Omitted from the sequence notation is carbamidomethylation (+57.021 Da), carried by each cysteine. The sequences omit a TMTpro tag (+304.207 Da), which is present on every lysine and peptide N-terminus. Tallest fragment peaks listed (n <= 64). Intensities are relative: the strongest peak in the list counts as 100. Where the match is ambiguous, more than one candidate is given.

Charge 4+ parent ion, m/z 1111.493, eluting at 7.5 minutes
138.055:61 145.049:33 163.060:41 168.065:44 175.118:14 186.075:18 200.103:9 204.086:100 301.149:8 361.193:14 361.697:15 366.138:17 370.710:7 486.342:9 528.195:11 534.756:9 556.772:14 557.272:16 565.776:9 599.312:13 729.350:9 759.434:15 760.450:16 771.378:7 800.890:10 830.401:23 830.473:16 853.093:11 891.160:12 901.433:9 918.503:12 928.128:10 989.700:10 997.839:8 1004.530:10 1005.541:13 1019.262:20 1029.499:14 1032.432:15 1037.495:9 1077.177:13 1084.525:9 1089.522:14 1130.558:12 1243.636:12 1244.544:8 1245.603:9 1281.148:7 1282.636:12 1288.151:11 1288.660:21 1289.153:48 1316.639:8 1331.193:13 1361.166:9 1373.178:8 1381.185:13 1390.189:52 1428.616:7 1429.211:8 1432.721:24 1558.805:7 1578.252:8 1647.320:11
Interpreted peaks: nothing assigned
First choice: unassigned
Neutral mass: 4441.943 Da

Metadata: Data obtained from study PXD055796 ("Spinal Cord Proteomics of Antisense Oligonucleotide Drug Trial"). The sample was prepared from Homo sapiens. Sample conditions: run type: fraction series; material: spinal cord tissue; extract: high-pH reversed-phase peptide fraction; fraction: 60. Digested with trypsin. Acquisition: HCD on Orbitrap Astral.